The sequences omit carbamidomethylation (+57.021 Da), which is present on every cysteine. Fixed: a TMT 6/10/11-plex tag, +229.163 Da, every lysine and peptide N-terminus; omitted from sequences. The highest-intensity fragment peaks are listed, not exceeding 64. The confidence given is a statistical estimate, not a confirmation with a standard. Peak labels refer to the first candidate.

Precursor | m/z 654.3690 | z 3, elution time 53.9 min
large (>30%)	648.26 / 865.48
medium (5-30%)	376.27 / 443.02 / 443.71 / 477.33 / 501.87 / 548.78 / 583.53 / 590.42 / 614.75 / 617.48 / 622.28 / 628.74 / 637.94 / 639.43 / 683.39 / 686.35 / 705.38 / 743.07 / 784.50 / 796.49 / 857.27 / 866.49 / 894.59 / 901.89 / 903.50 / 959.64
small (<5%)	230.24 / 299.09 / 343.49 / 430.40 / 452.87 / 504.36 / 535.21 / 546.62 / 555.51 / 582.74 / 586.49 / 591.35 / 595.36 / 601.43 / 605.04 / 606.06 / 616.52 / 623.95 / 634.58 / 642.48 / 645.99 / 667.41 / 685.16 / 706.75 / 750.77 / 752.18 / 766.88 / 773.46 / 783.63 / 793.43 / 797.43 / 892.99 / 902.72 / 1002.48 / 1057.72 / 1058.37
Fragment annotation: 376.27 y1 | 430.40 b2 | 477.33 y2 | 501.87 y6 2+ | 548.78 b8 2+ | 583.53 y7 2+ | 590.42 y3 | 591.35 y3 13C | 628.74 b9 2+ | 648.26 p-H2O 3+ | 683.39 b5 | 686.35 b10 2+ | 705.38 y4 | 743.07 b11 2+ | 793.43 b12 2+ | 796.49 b6 | 797.43 b6 13C | 865.48 y5 | 866.49 y5 13C | 959.64 b7 | 1002.48 y6
Plausible peptides:
- LSPGVIYHCDLTK (0.99)
Formula: C83[13C]8H147N19[15N]2O24S | Monoisotopic mass: 1960.0858 Da | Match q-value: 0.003 | Organism: Mus musculus

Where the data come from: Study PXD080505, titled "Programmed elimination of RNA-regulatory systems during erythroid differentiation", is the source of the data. Organisms in this study: Homo sapiens and Mus musculus. Conditions of this sample: material: sorted blood reticulocytes; method: TMT multiplexed, SPS-MS3 with FAIMS; fraction: BPRP fraction 12. enzyme=trypsin. MS/MS fragmentation: CID. Fragment masses are of low resolution, good to about 0.5 m/z.